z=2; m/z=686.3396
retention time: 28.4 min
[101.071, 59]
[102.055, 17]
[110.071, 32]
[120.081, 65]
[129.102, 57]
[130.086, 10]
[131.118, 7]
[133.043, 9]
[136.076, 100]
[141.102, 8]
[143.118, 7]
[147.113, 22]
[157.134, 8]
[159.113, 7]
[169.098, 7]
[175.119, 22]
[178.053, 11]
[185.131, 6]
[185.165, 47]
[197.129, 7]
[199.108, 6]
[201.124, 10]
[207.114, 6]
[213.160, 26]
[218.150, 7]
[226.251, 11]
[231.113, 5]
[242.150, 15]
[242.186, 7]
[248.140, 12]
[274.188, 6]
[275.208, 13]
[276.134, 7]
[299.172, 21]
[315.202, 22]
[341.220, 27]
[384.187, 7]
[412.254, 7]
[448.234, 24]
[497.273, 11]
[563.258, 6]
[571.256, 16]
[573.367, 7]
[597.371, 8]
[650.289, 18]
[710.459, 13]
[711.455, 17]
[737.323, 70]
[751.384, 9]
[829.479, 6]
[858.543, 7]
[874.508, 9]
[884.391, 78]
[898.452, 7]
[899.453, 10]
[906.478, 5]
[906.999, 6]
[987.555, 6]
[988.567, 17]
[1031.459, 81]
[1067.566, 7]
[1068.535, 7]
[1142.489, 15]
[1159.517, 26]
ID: VLQFFSSDIC(+57.02)R
ID confidence: 99%
Chemical formula: C61H94N16O18S
Bonds covered: 8 of 10
Source protein: Platelet glycoprotein 4 (CD36, P16671)
Neutral mass: 1370.665 Da
Order not fixed by the main ion series: V1-L2, I9-C10
Fragment annotation: 175.12 y1; 448.23 y3; 563.26 y4; 650.29 y5; 737.32 y6; 884.39 y7; 1031.46 y8; 1159.52 y9; 213.16 b2; 341.22 b3; 1142.49 y9-NH3; 571.26 y9-H2O++; 185.17 a2; 242.15 int LQ; 248.14 int QF-CO; 276.13 int QF; 101.07 imm(Q); 120.08 imm(F); 133.04 imm(C(cam))

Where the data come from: Peptides were generated by digestion with trypsin. Recorded on Orbitrap Exploris 480.